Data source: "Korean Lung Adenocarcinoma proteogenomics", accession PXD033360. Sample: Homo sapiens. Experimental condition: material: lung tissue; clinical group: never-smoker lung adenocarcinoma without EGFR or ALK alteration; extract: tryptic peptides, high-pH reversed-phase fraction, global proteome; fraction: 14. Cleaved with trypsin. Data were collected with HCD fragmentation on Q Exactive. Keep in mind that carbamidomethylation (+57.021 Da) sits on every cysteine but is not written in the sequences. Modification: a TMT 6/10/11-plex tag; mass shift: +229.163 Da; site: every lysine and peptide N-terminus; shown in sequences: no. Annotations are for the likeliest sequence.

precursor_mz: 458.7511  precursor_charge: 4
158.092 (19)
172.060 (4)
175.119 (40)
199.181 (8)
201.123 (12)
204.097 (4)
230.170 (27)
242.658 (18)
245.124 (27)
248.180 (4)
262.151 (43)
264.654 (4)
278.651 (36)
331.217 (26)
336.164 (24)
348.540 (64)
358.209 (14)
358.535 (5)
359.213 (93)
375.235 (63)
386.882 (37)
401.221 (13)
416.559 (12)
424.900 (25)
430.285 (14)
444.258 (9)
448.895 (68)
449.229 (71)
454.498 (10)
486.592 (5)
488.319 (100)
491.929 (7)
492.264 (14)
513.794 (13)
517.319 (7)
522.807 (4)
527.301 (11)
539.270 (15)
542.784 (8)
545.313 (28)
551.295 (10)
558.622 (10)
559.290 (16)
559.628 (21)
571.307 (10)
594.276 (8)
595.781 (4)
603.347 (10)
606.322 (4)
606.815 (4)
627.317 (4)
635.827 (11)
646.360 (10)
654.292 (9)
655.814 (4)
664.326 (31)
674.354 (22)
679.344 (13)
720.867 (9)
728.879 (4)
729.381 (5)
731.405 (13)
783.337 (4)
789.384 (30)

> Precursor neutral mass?
That works out to 1830.975 Da: (m/z − 1.00728) × 4.

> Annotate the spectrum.
y1 at 175.119; y2 at 262.151; y3 at 375.235; y4 at 488.319; y5 at 603.347; y6 at 731.405; y7²⁺ at 444.258; y8³⁺ at 348.540; y9³⁺ at 386.882; y12³⁺ at 491.929; b1 at 359.213; b3 at 545.313; b4 at 674.354; b5 at 789.384; b7²⁺ at 551.295; b9³⁺ at 448.895; b10²⁺ at 729.381; b10³⁺ at 486.592; y1-NH3 at 158.092; y2-NH3 at 245.124; y3-NH3 at 358.209; y8-NH3²⁺ at 513.794; y9-NH3²⁺ at 571.307; y10-NH3²⁺ at 635.827; y11-NH3²⁺ at 679.344; y12-NH3²⁺ at 728.879; b3-H2O at 527.301; b7-NH3²⁺ at 542.784; b8-H2O²⁺ at 606.322; b8-NH3²⁺ at 606.815; b9-NH3²⁺ at 664.326; b10-NH3²⁺ at 720.867; a1 at 331.217; a2 at 430.285; a3 at 517.319; a4 at 646.360; precursor-NH3⁴⁺ at 454.498; internal-LS at 201.123; whole tag at 230.170; b9³⁺ iso1 at 449.229

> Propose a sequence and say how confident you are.
* EVSEDRRQDLLSR, 99%

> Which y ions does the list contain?
y1, y2, y3, y4, y5, y6, y7, y8, y9 and y12.

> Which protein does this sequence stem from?
Epiplakin (EPPK1, P58107), residues 2462 to 2474.